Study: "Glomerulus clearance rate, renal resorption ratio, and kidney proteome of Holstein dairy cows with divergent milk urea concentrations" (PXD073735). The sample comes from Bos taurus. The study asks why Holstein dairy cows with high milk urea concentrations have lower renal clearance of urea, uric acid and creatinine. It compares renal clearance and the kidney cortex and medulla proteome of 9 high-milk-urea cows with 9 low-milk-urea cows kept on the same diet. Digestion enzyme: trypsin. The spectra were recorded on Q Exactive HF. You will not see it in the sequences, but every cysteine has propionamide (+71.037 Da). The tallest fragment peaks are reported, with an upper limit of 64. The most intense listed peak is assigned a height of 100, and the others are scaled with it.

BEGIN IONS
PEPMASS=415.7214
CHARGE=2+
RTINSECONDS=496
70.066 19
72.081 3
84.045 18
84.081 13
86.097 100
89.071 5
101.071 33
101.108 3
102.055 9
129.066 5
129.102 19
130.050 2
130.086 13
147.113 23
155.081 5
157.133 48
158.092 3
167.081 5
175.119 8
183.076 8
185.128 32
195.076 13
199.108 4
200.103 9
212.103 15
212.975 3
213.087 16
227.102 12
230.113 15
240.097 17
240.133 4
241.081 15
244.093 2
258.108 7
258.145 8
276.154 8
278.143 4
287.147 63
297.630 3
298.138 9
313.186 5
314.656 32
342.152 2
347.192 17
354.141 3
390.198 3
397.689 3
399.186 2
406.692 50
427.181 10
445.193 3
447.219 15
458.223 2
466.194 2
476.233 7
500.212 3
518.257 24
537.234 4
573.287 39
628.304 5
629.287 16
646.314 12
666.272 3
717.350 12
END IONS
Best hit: LAQAGNEK
How sure: 99%
Runners-up: -
Modified residues: none
Formula: C34H59N11O13
Calculated mass: 829.4294 Da
Precursor error: -1.4 ppm
Intensity explained: 54%
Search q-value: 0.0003
Protein: Exportin 7 (XPO7, A0A3Q1MPR1)
Fragment annotation: 86.097 [immonium L/I], 157.133 [a2], 101.071 [immonium Q], 185.128 [b2], 314.656 [y6-H2O^2], 518.257 [y5], 147.113 [y1], 129.102 [y1-H2O], 84.045 [immonium E-H2O], 629.287 [y6-NH3], 447.219 [y4], 130.086 [y1-NH3], 84.081 [immonium K-NH3], 646.314 [y6], 717.350 [y7], 102.055 [immonium E], 200.103 [int. AQ], 276.154 [y2], 258.145 [y2-H2O], 129.066 [int. AG], 628.304 [y6-H2O], 313.186 [b3], 101.108 [immonium K], 390.198 [y3], 244.093 [int. NE]